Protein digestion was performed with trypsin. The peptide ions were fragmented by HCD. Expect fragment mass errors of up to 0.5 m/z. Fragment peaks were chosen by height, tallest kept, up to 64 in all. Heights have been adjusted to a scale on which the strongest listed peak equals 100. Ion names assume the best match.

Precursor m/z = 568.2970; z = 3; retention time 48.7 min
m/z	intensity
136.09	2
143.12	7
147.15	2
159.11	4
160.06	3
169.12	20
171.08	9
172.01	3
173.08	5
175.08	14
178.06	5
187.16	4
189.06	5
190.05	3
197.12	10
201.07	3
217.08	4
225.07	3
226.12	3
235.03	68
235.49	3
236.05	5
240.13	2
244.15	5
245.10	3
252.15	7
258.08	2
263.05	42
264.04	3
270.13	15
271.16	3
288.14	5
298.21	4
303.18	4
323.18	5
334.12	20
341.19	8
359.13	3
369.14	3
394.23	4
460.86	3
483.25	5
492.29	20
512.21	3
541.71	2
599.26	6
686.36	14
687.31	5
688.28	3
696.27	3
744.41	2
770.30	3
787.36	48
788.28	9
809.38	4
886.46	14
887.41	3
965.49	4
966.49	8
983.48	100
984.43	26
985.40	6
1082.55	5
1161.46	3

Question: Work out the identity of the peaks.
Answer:
m/z 175.08: y1
m/z 235.03: a2
m/z 263.05: b2
m/z 270.13: y2-H2O
m/z 288.14: y2
m/z 334.12: b3
m/z 394.23: y7++
m/z 492.29: y9++
m/z 512.21: y4
m/z 541.71: y10++
m/z 599.26: y5
m/z 686.36: y6
m/z 687.31: y6 isotope
m/z 770.30: y7-NH3
m/z 787.36: y7
m/z 788.28: y7 isotope
m/z 886.46: y8
m/z 887.41: y8 isotope
m/z 965.49: y9-H2O
m/z 966.49: y9-NH3
m/z 983.48: y9
m/z 984.43: y9 isotope
m/z 1082.55: y10

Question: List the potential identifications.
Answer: DFAVSTVPVTSSSHLR
Confidence in the match: 99%